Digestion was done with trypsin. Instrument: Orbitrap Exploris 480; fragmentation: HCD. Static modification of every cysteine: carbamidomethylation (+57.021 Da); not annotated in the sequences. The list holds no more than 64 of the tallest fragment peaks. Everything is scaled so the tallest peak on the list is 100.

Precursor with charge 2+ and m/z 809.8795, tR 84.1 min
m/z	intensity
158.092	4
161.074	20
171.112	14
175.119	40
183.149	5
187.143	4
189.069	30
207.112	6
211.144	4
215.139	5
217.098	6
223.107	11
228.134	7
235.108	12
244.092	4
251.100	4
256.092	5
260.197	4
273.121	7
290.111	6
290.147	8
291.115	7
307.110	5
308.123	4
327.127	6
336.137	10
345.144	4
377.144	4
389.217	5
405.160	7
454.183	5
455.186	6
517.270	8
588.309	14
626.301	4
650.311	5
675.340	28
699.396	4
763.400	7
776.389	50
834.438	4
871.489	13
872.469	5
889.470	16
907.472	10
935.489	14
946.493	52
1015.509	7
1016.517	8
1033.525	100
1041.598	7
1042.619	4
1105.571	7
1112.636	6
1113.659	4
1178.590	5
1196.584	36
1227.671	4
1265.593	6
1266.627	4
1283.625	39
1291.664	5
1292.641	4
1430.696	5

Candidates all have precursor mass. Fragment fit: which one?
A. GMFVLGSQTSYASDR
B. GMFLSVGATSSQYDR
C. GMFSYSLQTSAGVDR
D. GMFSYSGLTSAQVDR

Best fit: D
For the b and y ions, the match counts are 6 for A, 6 for B, 11 for C and 15 for D.

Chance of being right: 0.99
Peak identities: 158.092: y(1)-NH3, 161.074: a(2), 175.119: y(1), 187.143: LT-CO internal, 189.069: b(2), 207.112: FS-CO internal, 215.139: LT internal, 217.098: FS-H2O internal, 223.107: SY-CO internal, 235.108: FS internal, 251.100: SY internal, 273.121: y(2)-NH3, 290.111: YSG-H2O internal, 290.147: y(2), 308.123: YSG internal, 336.137: b(3), 389.217: y(3), 405.160: b(4)-H2O, 517.270: y(4), 588.309: y(5), 675.340: y(6), 776.389: y(7), 889.470: y(8), 946.493: y(9), 1015.509: y(10)-H2O, 1016.517: y(10)-H2O isotope, 1033.525: y(10), 1178.590: y(11)-H2O, 1196.584: y(11), 1283.625: y(12), 1430.696: y(13)
Probably mixed in: VAGTDAGITALQM[Oxidation]DIK/2 at m/z 810.42, with 171.112: b(2), 228.134: b(3), 260.197: y(2), 763.400: y(6), 834.438: y(7), 935.489: y(8)